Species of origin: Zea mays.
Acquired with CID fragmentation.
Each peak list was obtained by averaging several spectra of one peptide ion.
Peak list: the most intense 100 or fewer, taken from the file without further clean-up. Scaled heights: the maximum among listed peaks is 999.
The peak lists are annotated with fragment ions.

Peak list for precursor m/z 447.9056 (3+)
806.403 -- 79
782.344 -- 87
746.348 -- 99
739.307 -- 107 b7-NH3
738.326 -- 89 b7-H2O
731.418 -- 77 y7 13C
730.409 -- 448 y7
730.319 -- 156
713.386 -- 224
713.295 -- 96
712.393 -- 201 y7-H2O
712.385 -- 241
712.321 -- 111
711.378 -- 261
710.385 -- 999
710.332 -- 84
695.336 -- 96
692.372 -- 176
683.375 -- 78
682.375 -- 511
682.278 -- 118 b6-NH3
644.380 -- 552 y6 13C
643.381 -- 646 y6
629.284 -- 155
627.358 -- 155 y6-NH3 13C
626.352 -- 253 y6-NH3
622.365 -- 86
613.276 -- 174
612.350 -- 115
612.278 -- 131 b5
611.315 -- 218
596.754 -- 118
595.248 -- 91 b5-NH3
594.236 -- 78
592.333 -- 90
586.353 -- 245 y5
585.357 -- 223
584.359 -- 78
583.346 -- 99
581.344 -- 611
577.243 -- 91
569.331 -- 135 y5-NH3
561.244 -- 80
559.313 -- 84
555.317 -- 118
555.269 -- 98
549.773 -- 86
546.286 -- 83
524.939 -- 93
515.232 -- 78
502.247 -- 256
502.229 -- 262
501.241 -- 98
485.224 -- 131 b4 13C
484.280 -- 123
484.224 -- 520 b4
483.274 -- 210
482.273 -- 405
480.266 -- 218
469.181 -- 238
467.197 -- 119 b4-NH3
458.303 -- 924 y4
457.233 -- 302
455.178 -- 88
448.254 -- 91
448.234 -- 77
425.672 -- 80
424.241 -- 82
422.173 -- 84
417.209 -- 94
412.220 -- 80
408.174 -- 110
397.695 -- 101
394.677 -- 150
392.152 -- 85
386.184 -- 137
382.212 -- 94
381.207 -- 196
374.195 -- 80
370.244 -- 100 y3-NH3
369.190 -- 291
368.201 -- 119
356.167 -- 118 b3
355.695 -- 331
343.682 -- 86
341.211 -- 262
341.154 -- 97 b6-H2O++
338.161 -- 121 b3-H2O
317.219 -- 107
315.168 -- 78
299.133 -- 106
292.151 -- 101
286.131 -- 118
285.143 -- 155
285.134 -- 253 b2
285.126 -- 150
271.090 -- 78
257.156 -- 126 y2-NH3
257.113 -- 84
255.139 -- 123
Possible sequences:
1) HFAQQSGQALVR - confident, 99%
Elemental formula: C58H92N20O17
Explained intensity: 32%
Order not fixed by the main ion series: H1-F2, A9-R12